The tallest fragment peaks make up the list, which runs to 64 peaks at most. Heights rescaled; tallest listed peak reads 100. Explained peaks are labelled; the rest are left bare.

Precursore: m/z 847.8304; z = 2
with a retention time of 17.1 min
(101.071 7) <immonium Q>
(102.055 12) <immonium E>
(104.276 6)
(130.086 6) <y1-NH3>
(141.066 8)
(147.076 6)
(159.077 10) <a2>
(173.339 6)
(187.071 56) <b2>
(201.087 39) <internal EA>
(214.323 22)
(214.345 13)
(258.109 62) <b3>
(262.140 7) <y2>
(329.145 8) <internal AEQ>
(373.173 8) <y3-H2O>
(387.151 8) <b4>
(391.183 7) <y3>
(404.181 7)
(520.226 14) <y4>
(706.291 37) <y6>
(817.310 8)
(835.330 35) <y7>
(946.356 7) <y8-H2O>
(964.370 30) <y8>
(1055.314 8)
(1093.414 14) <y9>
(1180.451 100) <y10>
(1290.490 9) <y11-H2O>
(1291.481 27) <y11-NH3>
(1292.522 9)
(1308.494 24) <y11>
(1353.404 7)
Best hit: GEAEQSEEEGEEEDK - high
Modifications: none
Calculated monoisotopic mass: 1693.6439 Da
Error: +1.4 ppm
Backbone bonds with an ion: 11 of 14
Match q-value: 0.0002
Protein's organism: Mus musculus
Precursor neutral mass: 1693.646 Da
Stretches of unproven order: G1-E2, G10-E11, D14-K15

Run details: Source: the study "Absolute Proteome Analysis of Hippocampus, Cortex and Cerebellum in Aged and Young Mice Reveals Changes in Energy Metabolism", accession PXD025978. The sample under study is from Mus musculus. Conditions of this sample: strain: C57BL/10J; extract: SDS lysate, MED FASP LysC and trypsin digest. Proteins were subjected to digestion with trypsin. Instrument used: Q Exactive HF. Fragmentation used: HCD.